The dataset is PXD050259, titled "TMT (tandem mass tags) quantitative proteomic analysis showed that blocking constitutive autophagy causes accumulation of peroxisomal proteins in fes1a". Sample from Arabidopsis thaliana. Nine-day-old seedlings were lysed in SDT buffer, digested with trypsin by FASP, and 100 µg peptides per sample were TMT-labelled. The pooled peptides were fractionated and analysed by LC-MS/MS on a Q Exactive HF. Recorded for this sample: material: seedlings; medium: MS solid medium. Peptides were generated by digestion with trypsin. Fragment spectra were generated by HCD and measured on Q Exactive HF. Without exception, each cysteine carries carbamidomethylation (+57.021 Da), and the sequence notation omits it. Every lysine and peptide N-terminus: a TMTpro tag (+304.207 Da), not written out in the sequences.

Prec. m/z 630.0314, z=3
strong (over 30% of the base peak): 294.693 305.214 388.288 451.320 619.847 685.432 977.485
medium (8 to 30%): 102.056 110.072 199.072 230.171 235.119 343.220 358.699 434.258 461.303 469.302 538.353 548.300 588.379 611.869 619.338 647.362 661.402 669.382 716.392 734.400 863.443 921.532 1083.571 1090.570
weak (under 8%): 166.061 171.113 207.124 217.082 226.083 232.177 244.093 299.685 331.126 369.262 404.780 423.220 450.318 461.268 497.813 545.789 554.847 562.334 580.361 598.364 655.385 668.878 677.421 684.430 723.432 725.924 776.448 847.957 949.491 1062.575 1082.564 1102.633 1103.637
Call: ENVSENLIPHK
Match probability: 0.99
Close rivals: none in contention
Theoretical neutral mass: 1887.0711 Da; Error: +0.7 ppm; Share of listed intensity explained: 56%; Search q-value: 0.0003; Precursor neutral mass: 1887.072 Da
Identified fragments: 102.056 immonium E | 110.072 immonium H | 199.072 int(SE-H2O) | 207.124 int(PH-CO) | 217.082 int(SE) | 226.083 int(EN-H2O) | 235.119 int(PH) | 244.093 int(EN) | 294.693 y2++ | 305.214 whole tag | 331.126 int(SEN) | 343.220 y3++ | 434.258 b1 | 451.320 y1 | 548.300 b2 | 588.379 y2 | 647.362 b3 | 685.432 y3 | 716.392 b4-H2O | 734.400 b4 | 863.443 b5 | 949.491 a6 | 977.485 b6 | 1062.575 a7 | 1090.570 b7